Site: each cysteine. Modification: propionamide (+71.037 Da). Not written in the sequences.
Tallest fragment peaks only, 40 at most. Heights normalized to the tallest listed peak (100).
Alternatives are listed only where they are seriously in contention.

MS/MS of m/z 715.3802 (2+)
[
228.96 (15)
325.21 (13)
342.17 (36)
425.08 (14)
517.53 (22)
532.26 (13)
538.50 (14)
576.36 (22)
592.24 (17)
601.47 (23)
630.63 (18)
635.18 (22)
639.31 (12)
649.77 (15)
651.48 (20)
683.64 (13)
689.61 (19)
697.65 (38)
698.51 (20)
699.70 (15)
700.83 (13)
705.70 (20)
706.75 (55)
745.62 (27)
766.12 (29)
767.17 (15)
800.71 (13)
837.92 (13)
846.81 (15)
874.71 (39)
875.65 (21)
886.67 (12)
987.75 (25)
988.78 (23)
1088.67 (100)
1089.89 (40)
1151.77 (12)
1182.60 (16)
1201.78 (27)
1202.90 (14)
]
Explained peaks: 517.53 y4 | 630.63 y5 +L | 745.62 y6 +D | 874.71 y7 +E | 987.75 y8 +L | 1088.67 y9 +T | 1201.78 y10 +I | 601.47 y10^2+ | 342.17 b3 +NNI | 800.71 b7 | 325.21 b3-17 | 538.50 b5-18 | 706.75 parent-18^2+ | 875.65 y7 13C | 1202.90 y10 13C
Leading candidate: NNITLEDLEQLK, probability 99%
Modified residues: none; Mass error: -0.1 ppm; Backbone bonds with an ion: 7 of 11; Protein: Astrocytic phosphoprotein PEA-15 (PEA15, Q15121); Position in protein: 13-24; Taxon: Homo sapiens; Precursor neutral mass: 1428.746 Da; Termini: one end was not made by the enzyme; Order not fixed by the main ion series: E9-K12

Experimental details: Species: Homo sapiens. Conditions of this sample: material: neurons. Protease: trypsin. Mass spectrometer: LTQ Orbitrap Velos. Fragmentation method: CID. The fragment scans are low resolution (about ±0.5 m/z).